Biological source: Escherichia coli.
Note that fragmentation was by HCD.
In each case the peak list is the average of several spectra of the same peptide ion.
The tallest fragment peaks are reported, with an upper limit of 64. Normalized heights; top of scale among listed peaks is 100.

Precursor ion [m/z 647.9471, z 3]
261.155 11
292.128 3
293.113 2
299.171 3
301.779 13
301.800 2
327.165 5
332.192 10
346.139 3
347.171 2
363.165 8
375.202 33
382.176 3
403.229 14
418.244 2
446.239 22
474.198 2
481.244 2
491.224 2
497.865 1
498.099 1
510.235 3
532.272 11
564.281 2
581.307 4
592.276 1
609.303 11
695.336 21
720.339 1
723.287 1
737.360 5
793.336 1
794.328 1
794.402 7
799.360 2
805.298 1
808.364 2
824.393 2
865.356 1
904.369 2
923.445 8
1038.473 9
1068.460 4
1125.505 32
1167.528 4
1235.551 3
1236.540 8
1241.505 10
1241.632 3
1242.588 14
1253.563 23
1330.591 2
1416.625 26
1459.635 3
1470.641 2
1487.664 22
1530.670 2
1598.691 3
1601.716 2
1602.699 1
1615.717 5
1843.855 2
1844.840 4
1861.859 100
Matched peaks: 261.155 (y2); 299.171 (int. VQA); 332.192 (y3); 363.165 (int. QAY); 375.202 (b3); 403.229 (y4); 418.244 (a4); 446.239 (b4); 491.224 (int. QAYQ); 532.272 (y5); 581.307 (a5); 592.276 (b5-NH3); 609.303 (b5); 695.336 (y6); 720.339 (b6-NH3); 737.360 (b6); 794.402 (y7); 799.360 (y14-H3PO4++); 923.445 (y8); 1038.473 (y9); 1235.551 (y11-H3PO4)
Putative peptide: FVQAYQS(+79.97)DEVYEAANK
Conf.: 75%
Could also be: FVQAY(+79.97)QSDEVYEAANK [25%]
The peaks do not settle the modification site.